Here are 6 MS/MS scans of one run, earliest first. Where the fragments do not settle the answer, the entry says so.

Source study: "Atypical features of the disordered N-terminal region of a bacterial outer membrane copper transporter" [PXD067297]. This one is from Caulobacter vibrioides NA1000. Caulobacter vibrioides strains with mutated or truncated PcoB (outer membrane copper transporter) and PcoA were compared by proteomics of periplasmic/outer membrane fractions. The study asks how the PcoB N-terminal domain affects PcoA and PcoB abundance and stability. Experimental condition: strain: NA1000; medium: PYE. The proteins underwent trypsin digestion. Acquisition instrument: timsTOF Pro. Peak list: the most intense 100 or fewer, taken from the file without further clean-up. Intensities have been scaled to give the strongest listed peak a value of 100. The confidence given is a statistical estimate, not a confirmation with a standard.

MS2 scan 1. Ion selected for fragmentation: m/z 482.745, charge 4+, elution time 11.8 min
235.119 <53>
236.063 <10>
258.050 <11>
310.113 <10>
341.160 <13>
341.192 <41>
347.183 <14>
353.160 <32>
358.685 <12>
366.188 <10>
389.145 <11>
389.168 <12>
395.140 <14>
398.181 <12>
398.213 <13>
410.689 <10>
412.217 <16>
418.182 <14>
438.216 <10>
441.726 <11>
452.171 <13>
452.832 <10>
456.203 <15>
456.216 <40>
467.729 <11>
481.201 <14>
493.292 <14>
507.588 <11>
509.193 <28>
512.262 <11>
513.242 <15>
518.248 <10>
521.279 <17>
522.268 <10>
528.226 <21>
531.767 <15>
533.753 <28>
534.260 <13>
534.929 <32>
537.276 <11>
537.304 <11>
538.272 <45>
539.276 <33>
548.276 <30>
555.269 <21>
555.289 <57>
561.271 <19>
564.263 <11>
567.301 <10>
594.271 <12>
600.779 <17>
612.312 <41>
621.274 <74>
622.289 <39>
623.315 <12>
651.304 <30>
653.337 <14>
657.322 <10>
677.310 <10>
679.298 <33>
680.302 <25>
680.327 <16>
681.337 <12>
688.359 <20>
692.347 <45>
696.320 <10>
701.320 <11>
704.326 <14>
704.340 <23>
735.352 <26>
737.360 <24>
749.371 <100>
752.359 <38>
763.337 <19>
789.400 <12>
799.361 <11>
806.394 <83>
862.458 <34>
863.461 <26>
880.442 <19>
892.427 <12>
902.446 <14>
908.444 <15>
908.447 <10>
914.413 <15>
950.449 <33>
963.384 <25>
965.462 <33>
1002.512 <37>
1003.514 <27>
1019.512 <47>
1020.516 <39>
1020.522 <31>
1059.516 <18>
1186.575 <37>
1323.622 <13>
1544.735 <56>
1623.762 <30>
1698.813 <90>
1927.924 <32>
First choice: TK(cam)PHC(cam)NIGTIGHVDHGK (confidence 0.50) / TKPH(cam)C(cam)NIGTIGHVDHGK (confidence 0.20) / other (confidence 0.30)
What each peak is (best match): internal-DHG = 310.113, b5 2+ = 341.160, y3 = 341.192, y7-H2O 2+ = 366.188, b6-H2O 2+ = 389.168, b6 2+ = 398.181, y4-H2O = 438.216, y4 = 456.216, internal-PHC(cam)N = 509.193, b4 = 521.279, b9 2+ = 533.753, y5-H2O = 537.276, y5-NH3 = 538.272, y5-NH3 13C = 539.276, y5 = 555.289, y11 2+ = 567.301, internal-PHC(cam)NIG = 679.298, internal-PHC(cam)NIG 13C = 680.302, y6 = 692.347, y13 2+ = 704.340, y7 = 749.371, y8 = 862.458, y8 13C = 863.461, a7 = 880.442, b7 = 908.444, b8 = 965.462, y10-H2O = 1002.512, y10-H2O 13C = 1003.514, y14 = 1544.735, y15-H2O = 1623.762

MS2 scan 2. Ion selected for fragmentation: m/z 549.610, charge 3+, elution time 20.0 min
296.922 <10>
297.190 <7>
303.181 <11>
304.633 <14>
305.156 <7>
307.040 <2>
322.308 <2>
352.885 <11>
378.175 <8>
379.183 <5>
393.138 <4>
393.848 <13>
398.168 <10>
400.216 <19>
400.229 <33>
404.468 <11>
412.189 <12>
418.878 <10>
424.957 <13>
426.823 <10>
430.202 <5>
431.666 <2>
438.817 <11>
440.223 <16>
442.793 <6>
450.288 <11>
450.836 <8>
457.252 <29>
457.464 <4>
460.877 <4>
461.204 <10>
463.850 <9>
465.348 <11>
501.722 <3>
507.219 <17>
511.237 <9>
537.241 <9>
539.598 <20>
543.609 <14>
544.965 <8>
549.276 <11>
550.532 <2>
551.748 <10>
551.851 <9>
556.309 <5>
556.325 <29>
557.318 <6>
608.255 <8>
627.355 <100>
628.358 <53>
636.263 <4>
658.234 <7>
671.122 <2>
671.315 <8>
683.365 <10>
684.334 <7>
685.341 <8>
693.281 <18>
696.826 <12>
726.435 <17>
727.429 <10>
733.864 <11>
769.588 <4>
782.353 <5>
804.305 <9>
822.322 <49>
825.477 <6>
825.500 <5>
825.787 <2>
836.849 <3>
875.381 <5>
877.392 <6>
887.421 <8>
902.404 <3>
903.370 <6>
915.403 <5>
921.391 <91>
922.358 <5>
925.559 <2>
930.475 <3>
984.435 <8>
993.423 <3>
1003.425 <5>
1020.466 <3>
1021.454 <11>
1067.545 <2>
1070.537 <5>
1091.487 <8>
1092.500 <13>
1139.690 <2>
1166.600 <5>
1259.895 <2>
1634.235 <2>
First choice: EKPQEGEVVAVGPGAR with an aluminium ion in place of three protons (+23.958 Da); the site is not settled (confidence 0.90)
What each peak is: y3 = 303.181, y4 = 400.229, y5-NH3 = 440.223, y5 = 457.252, b8 2+ = 461.204, b9-H2O 2+ = 501.722, b4 = 507.219, b10-H2O 2+ = 537.241, p-H2O 3+ = 543.609, y6 = 556.325, y7 = 627.355, y7 13C = 628.358, b5 = 636.263, y14 2+ = 683.365, b6 = 693.281, y8 = 726.435, b7-H2O = 804.305, b7 = 822.322, y9 = 825.500, b8-H2O = 903.370, b8 = 921.391, b9-NH3 = 1003.425, b9 = 1020.466, b10 = 1091.487

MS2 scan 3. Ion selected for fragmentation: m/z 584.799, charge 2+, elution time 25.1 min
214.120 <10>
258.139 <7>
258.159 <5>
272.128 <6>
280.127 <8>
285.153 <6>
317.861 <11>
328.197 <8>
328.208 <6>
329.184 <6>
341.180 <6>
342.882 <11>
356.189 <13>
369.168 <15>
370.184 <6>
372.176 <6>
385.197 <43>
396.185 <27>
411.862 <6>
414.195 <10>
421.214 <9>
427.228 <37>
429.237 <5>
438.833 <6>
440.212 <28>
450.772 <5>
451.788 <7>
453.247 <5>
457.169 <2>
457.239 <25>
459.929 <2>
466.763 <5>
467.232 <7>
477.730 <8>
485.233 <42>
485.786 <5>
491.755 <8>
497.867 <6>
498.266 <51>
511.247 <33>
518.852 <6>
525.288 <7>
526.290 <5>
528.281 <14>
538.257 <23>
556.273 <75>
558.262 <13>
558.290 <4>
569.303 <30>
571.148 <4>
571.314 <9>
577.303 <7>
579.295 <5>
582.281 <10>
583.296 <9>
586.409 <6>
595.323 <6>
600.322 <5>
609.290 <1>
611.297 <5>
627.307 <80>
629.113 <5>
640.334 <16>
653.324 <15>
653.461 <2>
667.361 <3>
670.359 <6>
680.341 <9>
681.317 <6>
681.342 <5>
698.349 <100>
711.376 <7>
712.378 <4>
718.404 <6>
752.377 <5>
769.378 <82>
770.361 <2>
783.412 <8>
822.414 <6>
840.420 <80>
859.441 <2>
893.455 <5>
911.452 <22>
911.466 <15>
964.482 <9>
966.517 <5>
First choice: AAAAEAAAAAAAAPA (confidence 0.99)
What each peak is: b3 = 214.120, y3 = 258.139, b4 = 285.153, y4 = 329.184, b5-H2O = 396.185, b5 = 414.195, a6 = 457.239, b6-H2O = 467.232, b6 = 485.233, b7-H2O = 538.257, b7 = 556.273, b8-H2O = 609.290, b8 = 627.307, b9-H2O = 680.341, b9-H2O 13C = 681.342, b9 = 698.349, b10 = 769.378, b11-H2O = 822.414, b11 = 840.420, b12-H2O = 893.455, b12 = 911.452, b13-H2O = 964.482

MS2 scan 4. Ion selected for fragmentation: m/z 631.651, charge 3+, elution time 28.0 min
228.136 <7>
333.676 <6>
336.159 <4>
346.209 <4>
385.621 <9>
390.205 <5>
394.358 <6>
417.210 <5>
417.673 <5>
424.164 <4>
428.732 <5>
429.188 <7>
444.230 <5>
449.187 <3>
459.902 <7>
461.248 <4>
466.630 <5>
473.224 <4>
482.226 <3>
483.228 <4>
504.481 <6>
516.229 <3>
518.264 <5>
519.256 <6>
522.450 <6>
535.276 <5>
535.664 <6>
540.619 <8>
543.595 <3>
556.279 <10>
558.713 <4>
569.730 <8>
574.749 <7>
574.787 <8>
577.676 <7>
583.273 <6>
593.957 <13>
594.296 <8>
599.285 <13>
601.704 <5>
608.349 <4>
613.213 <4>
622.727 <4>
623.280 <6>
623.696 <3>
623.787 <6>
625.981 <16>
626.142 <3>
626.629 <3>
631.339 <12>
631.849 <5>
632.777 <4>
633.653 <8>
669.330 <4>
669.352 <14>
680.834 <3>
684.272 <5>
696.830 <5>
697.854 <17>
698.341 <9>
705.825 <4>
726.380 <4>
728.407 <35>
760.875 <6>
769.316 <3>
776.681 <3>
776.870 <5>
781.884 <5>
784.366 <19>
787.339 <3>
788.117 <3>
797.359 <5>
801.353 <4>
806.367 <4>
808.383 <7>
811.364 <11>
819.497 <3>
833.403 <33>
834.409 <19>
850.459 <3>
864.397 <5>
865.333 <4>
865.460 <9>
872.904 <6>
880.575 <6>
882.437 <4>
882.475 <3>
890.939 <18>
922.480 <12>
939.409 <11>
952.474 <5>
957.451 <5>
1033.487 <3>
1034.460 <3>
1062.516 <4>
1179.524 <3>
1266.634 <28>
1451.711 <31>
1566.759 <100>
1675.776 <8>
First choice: LNVN(deam)GGAC(cam)ALGHPIGASGAR (confidence 0.95)
What each peak is: b2 = 228.136, y4 = 390.205, y5 = 461.248, b5-NH3 = 482.226, y6 = 518.264, b6 = 556.279, b12-NH3 2+ = 574.749, b12 2+ = 583.273, y19 3+ = 593.957, y19 3+ 13C = 594.296, b13-NH3 2+ = 623.280, b13-NH3 2+ 13C = 623.787, p-NH3 3+ = 625.981, y14 2+ = 669.330, y15 2+ = 697.854, y8 = 728.407, b8-H2O = 769.316, b8 = 787.339, y18 2+ = 833.403, y9 = 865.460, y10 = 922.480, y13 = 1266.634, y16 = 1451.711, y17 = 1566.759

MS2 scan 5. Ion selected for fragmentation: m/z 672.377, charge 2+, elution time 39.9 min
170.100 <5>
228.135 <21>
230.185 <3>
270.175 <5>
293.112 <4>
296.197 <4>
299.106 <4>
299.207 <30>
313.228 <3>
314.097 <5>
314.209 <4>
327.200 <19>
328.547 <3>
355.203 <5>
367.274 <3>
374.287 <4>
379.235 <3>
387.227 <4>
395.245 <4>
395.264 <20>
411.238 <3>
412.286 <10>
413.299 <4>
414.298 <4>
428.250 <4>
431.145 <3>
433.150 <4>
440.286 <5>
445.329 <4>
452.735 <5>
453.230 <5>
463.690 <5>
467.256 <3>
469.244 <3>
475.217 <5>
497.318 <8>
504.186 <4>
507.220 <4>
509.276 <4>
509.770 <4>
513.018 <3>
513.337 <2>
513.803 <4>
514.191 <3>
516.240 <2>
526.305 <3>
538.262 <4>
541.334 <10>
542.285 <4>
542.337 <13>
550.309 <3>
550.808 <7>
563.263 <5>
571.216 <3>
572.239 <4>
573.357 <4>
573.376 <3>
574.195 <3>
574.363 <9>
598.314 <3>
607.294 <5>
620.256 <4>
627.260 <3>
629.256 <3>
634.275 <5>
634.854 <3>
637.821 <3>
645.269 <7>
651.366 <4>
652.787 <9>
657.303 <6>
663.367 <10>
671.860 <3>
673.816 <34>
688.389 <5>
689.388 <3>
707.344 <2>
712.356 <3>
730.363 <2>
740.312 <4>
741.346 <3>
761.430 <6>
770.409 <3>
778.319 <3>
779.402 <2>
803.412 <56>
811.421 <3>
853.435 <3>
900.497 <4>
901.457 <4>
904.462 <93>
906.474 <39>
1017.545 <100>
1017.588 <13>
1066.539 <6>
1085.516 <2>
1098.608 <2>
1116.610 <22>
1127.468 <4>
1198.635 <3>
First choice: GGLVLTN(deam)DEAIIK (confidence 0.99)
What each peak is: b3 = 228.135, internal-VLT-H2O = 296.197, a4 = 299.207, internal-VLT = 314.209, b4 = 327.200, b5 = 440.286, y8 2+ = 452.735, y9 2+ = 509.276, a6 = 513.337, b6 = 541.334, y5 = 573.357, y12-H2O 2+ = 634.854, p-H2O 2+ = 663.367, y6 = 688.389, y6 13C = 689.388, y7 = 803.412, y8 = 904.462, y9 = 1017.545, b11-H2O = 1066.539, y10-H2O = 1098.608, y10 = 1116.610

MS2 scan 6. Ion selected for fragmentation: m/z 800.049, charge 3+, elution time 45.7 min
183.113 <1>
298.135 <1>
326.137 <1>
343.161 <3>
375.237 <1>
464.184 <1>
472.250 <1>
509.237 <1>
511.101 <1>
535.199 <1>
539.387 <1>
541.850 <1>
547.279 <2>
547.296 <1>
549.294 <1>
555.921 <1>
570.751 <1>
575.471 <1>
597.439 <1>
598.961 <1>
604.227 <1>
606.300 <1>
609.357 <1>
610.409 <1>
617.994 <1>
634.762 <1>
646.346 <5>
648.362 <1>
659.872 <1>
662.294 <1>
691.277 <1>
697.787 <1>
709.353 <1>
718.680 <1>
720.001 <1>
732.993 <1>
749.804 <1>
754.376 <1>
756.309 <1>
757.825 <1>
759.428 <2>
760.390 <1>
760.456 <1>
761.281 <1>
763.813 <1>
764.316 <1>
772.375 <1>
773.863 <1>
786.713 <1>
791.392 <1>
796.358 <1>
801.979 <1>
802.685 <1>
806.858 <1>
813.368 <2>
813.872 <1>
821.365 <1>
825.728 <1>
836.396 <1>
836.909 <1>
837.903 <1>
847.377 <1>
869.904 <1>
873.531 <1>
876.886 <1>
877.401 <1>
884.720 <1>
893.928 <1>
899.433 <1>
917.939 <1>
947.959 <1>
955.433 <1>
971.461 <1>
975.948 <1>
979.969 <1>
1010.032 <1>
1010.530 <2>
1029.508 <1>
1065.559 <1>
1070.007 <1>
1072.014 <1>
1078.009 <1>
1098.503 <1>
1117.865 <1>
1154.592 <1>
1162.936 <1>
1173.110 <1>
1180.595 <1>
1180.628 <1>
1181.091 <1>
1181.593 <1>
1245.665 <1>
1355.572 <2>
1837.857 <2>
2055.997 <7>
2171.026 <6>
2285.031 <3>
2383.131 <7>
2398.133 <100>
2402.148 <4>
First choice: not identified